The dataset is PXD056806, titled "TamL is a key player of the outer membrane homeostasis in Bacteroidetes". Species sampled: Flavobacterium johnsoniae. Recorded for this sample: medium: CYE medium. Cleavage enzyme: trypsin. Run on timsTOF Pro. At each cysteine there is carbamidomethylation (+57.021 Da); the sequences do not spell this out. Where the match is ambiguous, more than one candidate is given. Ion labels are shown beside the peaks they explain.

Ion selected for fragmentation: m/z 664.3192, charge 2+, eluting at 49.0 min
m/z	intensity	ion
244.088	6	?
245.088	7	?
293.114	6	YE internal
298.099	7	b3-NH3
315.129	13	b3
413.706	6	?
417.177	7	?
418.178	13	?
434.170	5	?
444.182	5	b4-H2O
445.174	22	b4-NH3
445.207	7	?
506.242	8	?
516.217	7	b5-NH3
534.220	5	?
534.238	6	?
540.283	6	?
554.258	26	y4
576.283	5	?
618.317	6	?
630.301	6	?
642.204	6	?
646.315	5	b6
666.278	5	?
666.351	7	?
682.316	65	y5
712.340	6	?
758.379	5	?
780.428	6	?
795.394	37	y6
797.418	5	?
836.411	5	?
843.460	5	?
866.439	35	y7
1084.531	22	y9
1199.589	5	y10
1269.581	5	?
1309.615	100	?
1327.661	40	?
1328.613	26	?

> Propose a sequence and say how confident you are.
QDAFAIQSYER, probability 0.99

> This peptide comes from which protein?
acetyl-CoA C-acetyltransferase (SAMN05444388_102140, A0A1M5IL64), residues 175 to 185.

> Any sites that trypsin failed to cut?
No, none.